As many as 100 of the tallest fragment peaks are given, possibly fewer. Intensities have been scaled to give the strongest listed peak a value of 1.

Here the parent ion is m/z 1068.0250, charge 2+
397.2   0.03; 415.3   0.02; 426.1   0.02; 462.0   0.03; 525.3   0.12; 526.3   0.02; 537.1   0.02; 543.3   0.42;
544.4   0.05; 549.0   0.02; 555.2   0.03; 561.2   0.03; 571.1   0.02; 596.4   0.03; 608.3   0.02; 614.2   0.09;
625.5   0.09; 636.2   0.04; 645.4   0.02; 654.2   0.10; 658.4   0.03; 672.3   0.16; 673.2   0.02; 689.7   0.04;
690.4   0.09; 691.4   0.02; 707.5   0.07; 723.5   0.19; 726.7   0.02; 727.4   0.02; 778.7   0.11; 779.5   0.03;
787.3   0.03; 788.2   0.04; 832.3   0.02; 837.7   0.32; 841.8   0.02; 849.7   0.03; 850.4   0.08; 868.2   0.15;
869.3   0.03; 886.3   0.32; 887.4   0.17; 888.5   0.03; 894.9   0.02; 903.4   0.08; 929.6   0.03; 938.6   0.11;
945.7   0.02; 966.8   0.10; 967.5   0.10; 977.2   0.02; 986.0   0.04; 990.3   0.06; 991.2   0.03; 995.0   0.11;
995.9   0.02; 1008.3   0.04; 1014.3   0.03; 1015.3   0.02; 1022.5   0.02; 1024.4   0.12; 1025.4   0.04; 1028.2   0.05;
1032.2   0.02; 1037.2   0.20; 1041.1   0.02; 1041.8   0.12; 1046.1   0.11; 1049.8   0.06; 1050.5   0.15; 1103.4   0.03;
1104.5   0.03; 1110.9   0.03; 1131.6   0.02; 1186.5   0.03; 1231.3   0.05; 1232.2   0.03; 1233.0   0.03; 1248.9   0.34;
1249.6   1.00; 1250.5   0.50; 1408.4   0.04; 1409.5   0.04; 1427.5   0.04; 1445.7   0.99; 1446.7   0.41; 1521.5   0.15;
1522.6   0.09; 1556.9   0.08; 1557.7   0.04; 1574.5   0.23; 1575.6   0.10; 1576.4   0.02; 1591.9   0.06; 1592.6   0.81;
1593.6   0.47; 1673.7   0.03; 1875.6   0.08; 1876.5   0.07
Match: TTGSDVEPVPQHC(cam)LAPGELK
Probability: 0.99
Modified residues: carbamidomethylation on C13
Elemental formula: C91H147N25O32S
Calculated mass: 2134.0365 Da
Explained intensity: 70%
Bonds covered: 13 of 19
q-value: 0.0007
Protein match: Os12g0569300 protein (LOC_Os12g38150, Q2QND8)
Species: Oryza sativa
Assigned peaks: 1249.6 y11, 1445.7 y13, 1592.6 b15, 1250.5 y11+i, 1593.6 b15+i, 543.3 y5, 1446.7 y13+i, 837.7 y15(2+), 886.3 b9, 1574.5 y14 or b15-18, 723.5 y13(2+), 887.4 y8, 672.3 b7-18, 868.2 b9-18, 1521.5 b14, 525.3 y5-18, 1024.4 y9, 778.7 y14-18(2+), 938.6 y17(2+) or b18(2+), 995.0 b19(2+), 966.8 y18(2+), 1522.6 b14+i, 614.2 y6, 625.5 y11(2+), 544.4 y5+i, 1408.4 b13, 1025.4 y9+i, 1409.5 b13+i, 1673.7 y15, 787.3 b8, 462.0 b5, 888.5 y8+i, 561.2 b6, 894.9 y16(2+), 727.4 y7

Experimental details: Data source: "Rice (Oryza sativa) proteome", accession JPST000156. The sample comes from Oryza sativa. Recorded for this sample: material: undifferentiated cultured cells; extract: tryptic digest; fraction: SCX flow-through. Proteins were proteolysed with trypsin. Fragment spectra were generated by CID and measured on LTQ Orbitrap. Low-resolution MS/MS; allow 0.5 m/z on fragment masses.